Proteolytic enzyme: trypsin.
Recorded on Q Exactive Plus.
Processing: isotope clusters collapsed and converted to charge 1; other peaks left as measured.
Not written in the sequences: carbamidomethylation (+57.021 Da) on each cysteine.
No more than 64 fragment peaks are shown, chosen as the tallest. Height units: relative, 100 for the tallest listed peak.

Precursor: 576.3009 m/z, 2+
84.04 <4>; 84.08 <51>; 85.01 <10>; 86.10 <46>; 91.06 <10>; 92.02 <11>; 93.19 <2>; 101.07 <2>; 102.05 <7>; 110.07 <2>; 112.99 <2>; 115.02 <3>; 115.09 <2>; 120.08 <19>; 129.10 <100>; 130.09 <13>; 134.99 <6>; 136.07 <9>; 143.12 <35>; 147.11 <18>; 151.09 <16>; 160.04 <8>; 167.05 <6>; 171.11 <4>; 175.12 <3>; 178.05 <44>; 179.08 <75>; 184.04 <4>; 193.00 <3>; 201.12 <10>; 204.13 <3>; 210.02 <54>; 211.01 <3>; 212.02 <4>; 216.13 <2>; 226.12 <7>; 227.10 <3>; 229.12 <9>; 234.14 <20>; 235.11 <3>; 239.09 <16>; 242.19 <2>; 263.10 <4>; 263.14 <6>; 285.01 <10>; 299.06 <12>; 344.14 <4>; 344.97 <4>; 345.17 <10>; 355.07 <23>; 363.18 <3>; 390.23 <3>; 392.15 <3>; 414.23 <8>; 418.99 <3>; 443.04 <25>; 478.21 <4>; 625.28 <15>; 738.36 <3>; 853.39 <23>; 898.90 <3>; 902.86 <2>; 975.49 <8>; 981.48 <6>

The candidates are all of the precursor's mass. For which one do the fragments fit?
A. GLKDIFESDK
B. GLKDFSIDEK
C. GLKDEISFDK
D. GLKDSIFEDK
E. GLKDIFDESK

Choice E, GLKDIFDESK. For the b and y ions, the match counts are 8 for A, 6 for B, 6 for C, 6 for D and 10 for E.

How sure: almost certain, 99%
Fragment ions:
mz,ion
84.04,imm E-18
84.08,imm K-17
86.10,imm L/I
102.05,imm E
120.08,imm F
129.10,y1-18
130.09,y1-17
143.12,a2
147.11,y1
171.11,b2
216.13,y2-18
234.14,y2
345.17,y3-18
363.18,y3
414.23,b4
478.21,y4
625.28,y5
738.36,y6
853.39,y7
981.48,y8